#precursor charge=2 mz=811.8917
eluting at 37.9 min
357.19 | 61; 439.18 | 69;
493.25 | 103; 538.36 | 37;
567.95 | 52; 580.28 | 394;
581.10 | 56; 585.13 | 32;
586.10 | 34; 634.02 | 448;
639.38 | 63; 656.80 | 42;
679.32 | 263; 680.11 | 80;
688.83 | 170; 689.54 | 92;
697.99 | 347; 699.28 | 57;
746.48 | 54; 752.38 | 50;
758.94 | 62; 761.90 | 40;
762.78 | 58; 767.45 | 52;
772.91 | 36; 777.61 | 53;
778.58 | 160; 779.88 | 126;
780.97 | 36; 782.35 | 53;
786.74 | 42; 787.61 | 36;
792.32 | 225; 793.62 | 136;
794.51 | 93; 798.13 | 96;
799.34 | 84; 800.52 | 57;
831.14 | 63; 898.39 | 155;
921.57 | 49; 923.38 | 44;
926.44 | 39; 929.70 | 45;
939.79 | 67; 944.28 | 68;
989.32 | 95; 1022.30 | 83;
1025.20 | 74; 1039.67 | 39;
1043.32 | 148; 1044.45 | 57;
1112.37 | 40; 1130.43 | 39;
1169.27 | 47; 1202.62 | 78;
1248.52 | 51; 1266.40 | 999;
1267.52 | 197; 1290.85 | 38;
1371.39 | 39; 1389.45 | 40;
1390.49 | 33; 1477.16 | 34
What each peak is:
b3	357.19
y4	493.25
y5	580.28
y5 M+1	581.10
y10 2+	585.13
y11 2+	634.02
y6	679.32
y12-H2O 2+	688.83
y12 2+	697.99
y7	792.32
b7	831.14
b8-H2O	926.44
b8	944.28
y9	1022.30
b9	1043.32
b9 M+1	1044.45
b10-H2O	1112.37
b10	1130.43
y11-H2O	1248.52
y11	1266.40
y11 M+1	1267.52
b12-H2O	1371.39
b12	1389.45
b12 M+1	1390.49
Candidate: LDQPM[Oxidation]TEIVSC[Carbamidomethyl]VSK 0.99
Molecular formula: C67H115N17O25S2
Cleavages seen: 9 of 13
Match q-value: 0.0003
Organism: Mus musculus

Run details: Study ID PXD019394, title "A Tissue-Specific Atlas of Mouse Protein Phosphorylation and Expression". Source species: Mus musculus. The sample: run type: fraction series; material: testis; extract: phosphopeptides, SCX-IMAC enrichment; fraction: 6. Digestion protease: trypsin. Spectra were acquired by CID fragmentation; the instrument was LTQ Orbitrap. Fragment tolerance: 0.5 m/z.